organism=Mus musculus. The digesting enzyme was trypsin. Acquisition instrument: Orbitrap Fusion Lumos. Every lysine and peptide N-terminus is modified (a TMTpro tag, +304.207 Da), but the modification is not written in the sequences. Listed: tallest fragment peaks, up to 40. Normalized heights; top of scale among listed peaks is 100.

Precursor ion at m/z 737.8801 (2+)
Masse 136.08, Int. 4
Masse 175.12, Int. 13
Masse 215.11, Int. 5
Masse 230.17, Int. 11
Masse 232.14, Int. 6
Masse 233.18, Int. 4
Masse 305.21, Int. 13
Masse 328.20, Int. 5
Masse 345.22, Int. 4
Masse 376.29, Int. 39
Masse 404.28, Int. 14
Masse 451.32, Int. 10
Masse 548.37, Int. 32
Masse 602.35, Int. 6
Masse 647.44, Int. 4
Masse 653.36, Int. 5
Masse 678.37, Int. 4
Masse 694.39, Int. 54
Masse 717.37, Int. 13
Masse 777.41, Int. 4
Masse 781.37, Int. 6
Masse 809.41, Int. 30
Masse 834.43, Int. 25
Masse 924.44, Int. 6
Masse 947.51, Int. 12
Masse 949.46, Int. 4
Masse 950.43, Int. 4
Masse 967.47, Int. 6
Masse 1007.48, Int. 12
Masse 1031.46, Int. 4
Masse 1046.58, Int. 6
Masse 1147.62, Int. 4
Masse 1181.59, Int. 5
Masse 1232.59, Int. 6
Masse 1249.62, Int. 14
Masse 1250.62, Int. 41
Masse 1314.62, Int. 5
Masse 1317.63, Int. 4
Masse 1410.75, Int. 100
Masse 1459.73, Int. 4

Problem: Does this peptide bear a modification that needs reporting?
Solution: Yes, the peptide is modified: oxidation on M2.

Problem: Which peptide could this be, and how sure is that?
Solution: VM(+15.99)DDYSVIGR (secure, 99%)

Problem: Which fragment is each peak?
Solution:
175.12  y1
232.14  y2
345.22  y3
694.39  y6
809.41  y7
924.44  y8
404.28  b1
781.37  b4
1031.46  b6
215.11  y2-17
328.20  y3-17
1007.48  y9-64
602.35  b3-64
717.37  b4-64
967.47  b6-64
376.29  a1
136.08  imm Y
305.21  intact tag

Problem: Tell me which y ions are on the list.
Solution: y1, y2, y3, y6, y7 and y8.

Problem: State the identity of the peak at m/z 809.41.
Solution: The ion y7 accounts for m/z 809.41: the last 7 residues (DYSVIGR), charge 1+.

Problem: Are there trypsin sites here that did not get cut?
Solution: None present.

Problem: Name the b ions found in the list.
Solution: b1, b4 and b6.